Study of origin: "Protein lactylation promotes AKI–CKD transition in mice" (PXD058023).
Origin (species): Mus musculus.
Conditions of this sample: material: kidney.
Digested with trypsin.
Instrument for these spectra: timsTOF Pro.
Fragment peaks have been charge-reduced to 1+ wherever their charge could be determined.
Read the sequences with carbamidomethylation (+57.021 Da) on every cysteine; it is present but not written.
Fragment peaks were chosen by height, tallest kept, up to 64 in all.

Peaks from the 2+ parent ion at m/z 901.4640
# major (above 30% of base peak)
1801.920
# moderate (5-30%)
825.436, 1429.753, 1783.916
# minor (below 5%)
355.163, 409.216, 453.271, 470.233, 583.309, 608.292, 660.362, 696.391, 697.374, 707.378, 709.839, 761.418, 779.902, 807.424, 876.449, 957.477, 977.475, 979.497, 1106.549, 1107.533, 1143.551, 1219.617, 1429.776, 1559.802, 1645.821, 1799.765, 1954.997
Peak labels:
ion	m/z
b4-H2O	355.16
int EPLL	453.27
b5	470.23
b6	583.31
y5	660.36
b7	696.39
y6	761.42
y13++	779.90
b8-H2O	807.42
b8	825.44
y7	876.45
y8	977.48
y9	1106.55
y10	1219.62
y12	1429.75
y14	1645.82
precursor	1801.92
Sequence: GVSEPLLETDTGDK(+86.04)VR
Confidence: strong, 85%
Molecular formula: C76H128N20O30; Mass error: +1.6 ppm; Bond coverage: 10 of 15; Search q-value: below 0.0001; Source protein: Lysosomal alpha-mannosidase (Man2b1, O09159); Protein positions: 825-840; Species: Mus musculus; Measured neutral mass: 1800.913 Da; Stretches of unproven order: G1-V2, G12-R16